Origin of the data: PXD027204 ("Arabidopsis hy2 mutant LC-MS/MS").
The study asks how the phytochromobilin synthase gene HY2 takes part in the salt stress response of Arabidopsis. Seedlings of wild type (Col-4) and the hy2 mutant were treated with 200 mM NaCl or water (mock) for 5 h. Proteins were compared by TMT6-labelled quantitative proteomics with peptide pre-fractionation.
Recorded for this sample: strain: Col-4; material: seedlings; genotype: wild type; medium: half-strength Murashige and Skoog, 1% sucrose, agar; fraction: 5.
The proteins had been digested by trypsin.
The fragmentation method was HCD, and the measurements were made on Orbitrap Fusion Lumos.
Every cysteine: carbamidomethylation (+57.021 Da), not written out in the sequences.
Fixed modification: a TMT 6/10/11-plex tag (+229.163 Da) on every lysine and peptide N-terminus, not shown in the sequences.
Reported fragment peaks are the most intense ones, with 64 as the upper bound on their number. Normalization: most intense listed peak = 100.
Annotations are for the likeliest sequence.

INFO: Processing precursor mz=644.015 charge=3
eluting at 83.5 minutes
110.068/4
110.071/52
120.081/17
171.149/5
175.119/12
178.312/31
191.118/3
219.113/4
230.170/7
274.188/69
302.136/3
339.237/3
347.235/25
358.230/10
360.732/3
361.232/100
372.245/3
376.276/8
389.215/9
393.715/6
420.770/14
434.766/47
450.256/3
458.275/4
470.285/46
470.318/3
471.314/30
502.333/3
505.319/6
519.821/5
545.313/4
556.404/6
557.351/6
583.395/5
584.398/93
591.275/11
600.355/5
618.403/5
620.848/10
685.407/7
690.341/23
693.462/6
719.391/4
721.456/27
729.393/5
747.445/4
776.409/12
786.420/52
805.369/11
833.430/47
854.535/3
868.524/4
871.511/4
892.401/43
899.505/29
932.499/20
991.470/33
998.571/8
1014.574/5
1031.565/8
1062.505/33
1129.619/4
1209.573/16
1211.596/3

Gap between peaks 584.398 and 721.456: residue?
A gap of 137.058 fits histidine (H), residue mass 137.059.

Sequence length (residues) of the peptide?
Its length is 15 residues.

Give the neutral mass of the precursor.
Result 1929.023 Da; calc: (m/z − 1.00728) × 3.

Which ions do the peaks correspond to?
immonium H 110.071, immonium F 120.081, y1 175.119, int(FA-CO) 191.118, int(FA) 219.113, intact tag 230.170, y2 274.188, int(VSD) 302.136, b1 358.230, b4++ 361.232, y3 389.215, b5++ 434.766, b6++ 470.285, b2 471.314, b7++ 519.821, a3 556.404, b3 584.398, y5 591.275, b9++ 620.848, y6 690.341, a4 693.462, b4 721.456, y7 805.369, b5 868.524, y8 892.401, y9 991.470, y10 1062.505, y11 1209.573

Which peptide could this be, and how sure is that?
QLLHFAVSDVSDDVR, probability 99%
Probably co-isolated: DLVQITDPAEIEK, charge 3, m/z 643.70; its peaks: y1 376.276, y2 505.319, b3 557.351, y3 618.403, b4 685.407, y4 747.445, b7 1014.574